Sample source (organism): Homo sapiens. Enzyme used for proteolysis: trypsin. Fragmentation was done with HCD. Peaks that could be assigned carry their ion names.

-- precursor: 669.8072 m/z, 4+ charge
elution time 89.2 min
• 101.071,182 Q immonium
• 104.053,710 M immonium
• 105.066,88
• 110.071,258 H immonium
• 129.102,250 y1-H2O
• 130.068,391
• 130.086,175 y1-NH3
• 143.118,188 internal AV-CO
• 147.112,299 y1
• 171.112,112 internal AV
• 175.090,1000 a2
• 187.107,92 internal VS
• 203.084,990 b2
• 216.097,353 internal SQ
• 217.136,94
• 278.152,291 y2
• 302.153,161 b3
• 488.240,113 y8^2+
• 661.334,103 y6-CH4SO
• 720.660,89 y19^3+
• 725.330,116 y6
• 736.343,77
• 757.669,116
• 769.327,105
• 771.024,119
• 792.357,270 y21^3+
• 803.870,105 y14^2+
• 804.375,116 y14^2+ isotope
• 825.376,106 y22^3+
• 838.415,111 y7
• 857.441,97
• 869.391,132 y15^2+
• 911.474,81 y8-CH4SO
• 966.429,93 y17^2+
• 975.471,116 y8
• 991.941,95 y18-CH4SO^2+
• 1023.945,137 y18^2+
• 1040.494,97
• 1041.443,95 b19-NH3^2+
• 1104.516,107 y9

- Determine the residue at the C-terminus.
  Lysine [K].

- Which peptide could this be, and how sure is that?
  {"MAVSQIDGHMSGQMVEHLM[Oxidation]NSVMK": "98%"}

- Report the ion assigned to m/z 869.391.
  You are looking at y15^2+ at m/z 869.391, which corresponds to the last 15 residues (MSGQMVEHLMNSVMK), charge 2+.

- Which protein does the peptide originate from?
  A-kinase anchor protein 3 (AKAP3, O75969), residues 656 to 679.

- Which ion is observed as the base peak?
  m/z 175.090, ion a2, the first 2 residues (MA), charge 1+, minus CO.